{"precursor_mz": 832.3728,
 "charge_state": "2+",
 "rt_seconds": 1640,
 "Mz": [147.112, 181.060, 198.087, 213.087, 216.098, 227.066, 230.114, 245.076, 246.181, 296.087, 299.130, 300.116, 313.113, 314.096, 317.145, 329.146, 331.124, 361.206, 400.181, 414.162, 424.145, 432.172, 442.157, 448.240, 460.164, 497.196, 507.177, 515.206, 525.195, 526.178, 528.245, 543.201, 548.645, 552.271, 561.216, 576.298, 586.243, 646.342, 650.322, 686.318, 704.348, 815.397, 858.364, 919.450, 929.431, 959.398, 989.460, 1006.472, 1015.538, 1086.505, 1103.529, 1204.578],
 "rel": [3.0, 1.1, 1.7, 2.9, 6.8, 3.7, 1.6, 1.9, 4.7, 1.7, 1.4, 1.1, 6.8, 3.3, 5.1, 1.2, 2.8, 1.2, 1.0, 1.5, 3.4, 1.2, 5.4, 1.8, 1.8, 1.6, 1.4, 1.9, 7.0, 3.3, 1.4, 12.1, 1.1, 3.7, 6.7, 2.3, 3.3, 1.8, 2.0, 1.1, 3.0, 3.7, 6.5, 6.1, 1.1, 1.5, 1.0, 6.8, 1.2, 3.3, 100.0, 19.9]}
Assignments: 147.112 is y1 +K; 246.181 is y2 +V; 361.206 is y3 +D; 448.240 is y4 +S; 576.298 is y5 +Q; 704.348 is y6 +Q; 919.450 is y8 +SQ; 1006.472 is y9 +S; 1103.529 is y10 +P; 552.271 is y10²⁺; 1204.578 is y11 +T; 245.076 is b2 +ED; 460.164 is b4 +SQ; 561.216 is b5 +T; 815.397 is y7-NH3; 989.460 is y9-NH3; 1086.505 is y10-NH3; 227.066 is b2-H2O; 314.096 is b3-H2O; 442.157 is b4-H2O; 543.201 is b5-H2O; 432.172 is a4; 198.087 is int(SQ-H2O); 216.098 is int(SQ); 230.114 is int(QT); 313.113 is int(DSQ-H2O); 317.145 is int(SQT); 331.124 is int(DSQ); 400.181 is int(PSSQ)
Proposed peptide: EDSQTPSSQQQSDVK
Certainty: very high
Theoretical neutral mass: 1662.7333 Da | Precursor error: -1.3 ppm | Cleavages seen: 11 of 14 | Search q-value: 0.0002 | Protein: WD-40 repeat-containing protein MSI4 (MSI4, O22607) | Position in protein: 36-50 | Protein's organism: Arabidopsis thaliana | Observed mass: 1662.731 Da

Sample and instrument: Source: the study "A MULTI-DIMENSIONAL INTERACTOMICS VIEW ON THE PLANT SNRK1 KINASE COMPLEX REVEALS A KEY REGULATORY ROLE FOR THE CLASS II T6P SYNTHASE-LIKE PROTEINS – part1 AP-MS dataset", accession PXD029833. Taxonomy: Arabidopsis thaliana. Proteolytic enzyme: trypsin.